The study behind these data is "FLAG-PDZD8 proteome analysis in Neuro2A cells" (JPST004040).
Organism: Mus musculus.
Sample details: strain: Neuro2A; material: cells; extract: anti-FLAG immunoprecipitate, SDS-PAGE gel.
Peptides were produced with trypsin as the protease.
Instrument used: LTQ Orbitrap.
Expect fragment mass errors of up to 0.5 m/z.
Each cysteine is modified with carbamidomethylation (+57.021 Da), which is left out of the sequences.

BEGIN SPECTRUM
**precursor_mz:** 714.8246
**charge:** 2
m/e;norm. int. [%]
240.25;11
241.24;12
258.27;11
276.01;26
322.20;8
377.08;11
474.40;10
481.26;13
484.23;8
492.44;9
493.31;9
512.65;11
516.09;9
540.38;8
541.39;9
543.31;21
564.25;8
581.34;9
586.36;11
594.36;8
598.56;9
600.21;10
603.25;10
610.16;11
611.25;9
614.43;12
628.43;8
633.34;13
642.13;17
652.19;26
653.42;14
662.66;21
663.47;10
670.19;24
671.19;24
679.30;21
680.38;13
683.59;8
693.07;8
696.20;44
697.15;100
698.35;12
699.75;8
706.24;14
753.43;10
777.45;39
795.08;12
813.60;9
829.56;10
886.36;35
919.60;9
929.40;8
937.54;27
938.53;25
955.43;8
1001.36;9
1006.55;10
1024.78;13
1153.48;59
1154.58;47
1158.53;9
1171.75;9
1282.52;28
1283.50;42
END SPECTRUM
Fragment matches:
mz,ion
1153.48,b10
1154.58,b10 M+1
777.45,b7
886.36,y7
1282.52,b11
937.54,b8
276.01,y2
652.19,y5
543.31,b5
614.43,b6
1006.55,b9-H2O
1001.36,y8
492.44,y4 or y8-H2O^2
Best hit: SALRDAYCSEEK
Certainty: 0.99
Molecular formula: C58H93N17O23S; Calculated monoisotopic mass: 1427.6351 Da; Backbone bonds with an ion: 7 of 11; Protein: Microtubule-associated protein 1B (Map1b, P14873); Location: 1217-1228; Taxon: Mus musculus; Order not shown by the fragments: S1-R4, S9-E10